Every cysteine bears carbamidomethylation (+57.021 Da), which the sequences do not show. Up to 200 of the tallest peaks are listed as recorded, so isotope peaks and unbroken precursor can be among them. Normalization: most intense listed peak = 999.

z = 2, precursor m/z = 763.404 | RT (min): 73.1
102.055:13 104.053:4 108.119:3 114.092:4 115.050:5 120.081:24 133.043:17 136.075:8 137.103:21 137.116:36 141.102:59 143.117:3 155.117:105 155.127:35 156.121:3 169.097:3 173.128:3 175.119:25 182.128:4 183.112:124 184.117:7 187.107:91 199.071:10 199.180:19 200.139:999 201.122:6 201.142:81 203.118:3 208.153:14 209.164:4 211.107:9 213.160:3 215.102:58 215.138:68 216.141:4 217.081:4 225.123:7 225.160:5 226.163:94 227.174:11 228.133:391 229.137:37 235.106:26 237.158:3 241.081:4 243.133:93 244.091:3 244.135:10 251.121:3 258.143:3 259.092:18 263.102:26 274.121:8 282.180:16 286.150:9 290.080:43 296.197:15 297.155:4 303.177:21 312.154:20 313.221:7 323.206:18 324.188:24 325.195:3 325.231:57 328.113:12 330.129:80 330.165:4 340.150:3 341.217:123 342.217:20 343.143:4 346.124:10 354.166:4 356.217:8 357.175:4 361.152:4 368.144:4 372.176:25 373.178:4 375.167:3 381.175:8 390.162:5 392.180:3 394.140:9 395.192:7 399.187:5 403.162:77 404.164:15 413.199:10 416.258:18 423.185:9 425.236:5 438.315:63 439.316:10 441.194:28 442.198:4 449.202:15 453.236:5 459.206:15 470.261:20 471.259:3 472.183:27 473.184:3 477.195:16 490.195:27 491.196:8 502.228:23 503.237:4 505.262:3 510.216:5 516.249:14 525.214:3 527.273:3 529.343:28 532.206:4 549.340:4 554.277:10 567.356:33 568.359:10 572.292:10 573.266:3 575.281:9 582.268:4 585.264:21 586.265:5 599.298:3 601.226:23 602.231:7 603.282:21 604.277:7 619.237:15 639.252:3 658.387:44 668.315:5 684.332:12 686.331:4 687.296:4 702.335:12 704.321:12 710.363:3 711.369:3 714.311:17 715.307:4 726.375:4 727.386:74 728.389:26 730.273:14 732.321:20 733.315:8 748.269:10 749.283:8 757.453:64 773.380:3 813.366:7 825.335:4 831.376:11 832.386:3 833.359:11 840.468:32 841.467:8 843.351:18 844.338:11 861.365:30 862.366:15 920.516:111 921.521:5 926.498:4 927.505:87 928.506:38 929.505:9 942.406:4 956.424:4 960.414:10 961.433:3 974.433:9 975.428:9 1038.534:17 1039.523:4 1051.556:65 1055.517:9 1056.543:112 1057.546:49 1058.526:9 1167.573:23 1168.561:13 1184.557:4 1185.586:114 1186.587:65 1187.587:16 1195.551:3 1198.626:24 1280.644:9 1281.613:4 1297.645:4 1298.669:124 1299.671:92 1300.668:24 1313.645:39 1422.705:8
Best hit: NILEESLCELVAK(+8) (99%)
Calculated monoisotopic mass: 1524.7949 Da
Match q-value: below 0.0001
Order taken from the database: N1-I2
Assigned peaks:
200.139 → a2
228.133 → b2
1298.669 → y11
183.112 → int(SL-H2O)
341.217 → b3
1185.586 → y10
1056.543 → y9
226.163 → y2
243.133 → int(LE)
1299.671 → y11 isotope
927.505 → y8
201.142 → a2 isotope
403.162 → int(LCE)
727.386 → y6
215.138 → int(LE-CO)
1186.587 → y10 isotope
438.315 → y4
325.231 → y3
1057.546 → y9 isotope
290.080 → int(CE)
928.506 → y8 isotope
229.137 → b2 isotope
137.116 → y1-H2O
155.127 → y1
567.356 → y5
840.468 → y7
490.195 → int(ESLC)
728.389 → y6 isotope
372.176 → int(LEE)
1300.668 → y11 2nd isotope
324.188 → b3-NH3
1167.573 → y10-H2O
502.228 → int(CELV)
470.261 → b4
312.154 → int(ESL-H2O)
199.180 → int(IL-CO)
323.206 → b3-H2O
259.092 → int(EE)
1038.534 → y9-H2O
133.043 → imm. C(cam)
1187.587 → y10 2nd isotope
459.206 → int(LEES)
404.164 → int(LCE) isotope
516.249 → int(LCEL)
208.153 → y2-H2O
1168.561 → y10-NH3
102.055 → imm. E
328.113 → int(EES-H2O)
227.174 → int(IL)
244.135 → int(LE) isotope
568.359 → y5 isotope
439.316 → y4 isotope
199.071 → int(ES-H2O)
346.124 → int(EES)
929.505 → y8 2nd isotope
211.107 → b2-NH3
491.196 → int(ESLC) isotope
356.217 → int(ILE)
841.467 → y7 isotope
274.121 → int(LC)
313.221 → a3
225.123 → int(LE-H2O)
184.117 → int(SL-H2O) isotope
201.122 → int(SL)
453.236 → b4-NH3
354.166 → int(LEE-H2O)
330.165 → int(ESL)
217.081 → int(ES)
216.141 → int(LE-CO) isotope
241.081 → int(EE-H2O)
361.152 → int(SLC)
686.331 → b6
1039.523 → y9-NH3
1184.557 → b10-NH3
373.178 → int(LEE) isotope
343.143 → int(SLC-H2O)
599.298 → b5
213.160 → int(LV)
710.363 → y6-NH3
173.128 → int(SL-CO)
711.369 → y6-NH3 isotope

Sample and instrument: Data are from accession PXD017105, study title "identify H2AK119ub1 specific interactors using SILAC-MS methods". Organism of origin: Homo sapiens. The study seeks nuclear proteins that bind specifically to nucleosomes carrying H2A lysine 119 monoubiquitination. Immobilised unmodified H2A or H2AK119ub1 mononucleosomes were incubated with SILAC light or heavy 293T nuclear extracts, and the pull-downs were combined and analysed in forward and label-swapped reverse experiments, each in duplicate. Proteins were proteolysed with trypsin. Fragmentation was carried out by HCD, with Q Exactive as the instrument.